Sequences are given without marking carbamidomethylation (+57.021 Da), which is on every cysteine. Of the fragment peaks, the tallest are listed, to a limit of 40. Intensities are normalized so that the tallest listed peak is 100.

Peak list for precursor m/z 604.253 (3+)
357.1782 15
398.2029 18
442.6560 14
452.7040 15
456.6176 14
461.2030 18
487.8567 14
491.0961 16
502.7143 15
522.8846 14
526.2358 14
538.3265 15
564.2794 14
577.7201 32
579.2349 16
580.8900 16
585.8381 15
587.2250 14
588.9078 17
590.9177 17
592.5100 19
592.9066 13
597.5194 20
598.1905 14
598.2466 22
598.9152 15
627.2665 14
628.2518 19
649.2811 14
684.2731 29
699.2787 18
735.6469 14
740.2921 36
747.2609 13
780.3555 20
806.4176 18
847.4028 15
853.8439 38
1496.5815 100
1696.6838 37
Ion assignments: internal-LEN at 357.18; y7++ at 577.72; p-H2O+++ at 598.25; y9++ at 684.27; y5 at 780.36; y10 at 1496.58; y12 at 1696.68
Hits: {"NSLENVY(ph)MY(ph)KPHR": 0.90}
Modified residues: phosphorylation on Y7 and phosphorylation on Y9; Share of listed intensity explained: 31%; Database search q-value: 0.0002; From protein: BCLAF1 and THRAP3 family member 3 (BCLAF3, A2AJT9); Species: Homo sapiens; Neutral mass: 1809.737 Da

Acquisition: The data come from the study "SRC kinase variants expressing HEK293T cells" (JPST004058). The sample analysed here came from Homo sapiens. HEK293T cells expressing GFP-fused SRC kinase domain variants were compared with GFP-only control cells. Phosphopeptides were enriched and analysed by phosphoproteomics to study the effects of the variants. The sample: strain: HEK293T; material: cell lysate; extract: TiO2 phosphopeptide enrichment. Proteolysis: trypsin.